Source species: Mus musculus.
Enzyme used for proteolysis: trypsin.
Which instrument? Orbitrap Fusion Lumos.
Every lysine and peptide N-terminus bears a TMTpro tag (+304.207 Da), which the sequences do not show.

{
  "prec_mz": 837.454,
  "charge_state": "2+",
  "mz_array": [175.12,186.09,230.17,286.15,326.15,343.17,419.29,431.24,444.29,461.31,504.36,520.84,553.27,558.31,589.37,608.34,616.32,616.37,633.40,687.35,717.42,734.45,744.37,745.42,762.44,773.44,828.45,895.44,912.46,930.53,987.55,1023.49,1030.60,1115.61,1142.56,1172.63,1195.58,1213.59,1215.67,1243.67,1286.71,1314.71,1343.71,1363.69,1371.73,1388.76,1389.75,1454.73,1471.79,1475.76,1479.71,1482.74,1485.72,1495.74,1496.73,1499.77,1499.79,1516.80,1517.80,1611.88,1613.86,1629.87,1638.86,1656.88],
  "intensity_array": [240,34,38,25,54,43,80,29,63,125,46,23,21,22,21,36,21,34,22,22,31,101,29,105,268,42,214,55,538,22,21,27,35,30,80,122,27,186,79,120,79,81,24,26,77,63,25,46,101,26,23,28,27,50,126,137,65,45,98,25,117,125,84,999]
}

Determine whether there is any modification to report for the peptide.
No modifications to list.

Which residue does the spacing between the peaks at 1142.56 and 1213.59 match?
The distance between the peaks is 71.03, which fits the residue mass of alanine (A), 71.04.

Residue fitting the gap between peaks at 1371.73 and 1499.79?
Measured gap 128.06 versus residue mass 128.06: a match to glutamine (Q).

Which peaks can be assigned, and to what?
175.12  y1
186.09  int. GQ
286.15  y2-NH3
343.17  y3-NH3
431.24  y4
461.31  b1
504.36  a2
558.31  b9++
616.32  y7
616.37  b3-NH3
633.40  b3
687.35  y8
734.45  a4
744.37  y9
745.42  b4-NH3
762.44  b4
828.45  prec-H2O++
895.44  y11-NH3
912.46  y11
930.53  b6
987.55  b7
1023.49  y12-H2O
1115.61  b9
1142.56  y13
1172.63  b10
1195.58  y14-H2O
1213.59  y14
1215.67  a11
1243.67  b11
1286.71  a12
1314.71  b12
1371.73  b13
1471.79  a14
1499.79  b14

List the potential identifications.
RATEPAGAGGAAGQR
How sure: secure

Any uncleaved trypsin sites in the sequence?
1 missed: after R1.

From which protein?
Solute carrier family 35 (UDP-N-acetylglucosamine (UDP-GlcNAc) transporter), member 3 (Slc35a3, E9Q3V2), residues 89 to 103.

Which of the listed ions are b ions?
b1, b3, b4, b6, b7, b9, b10, b11, b12, b13 and b14.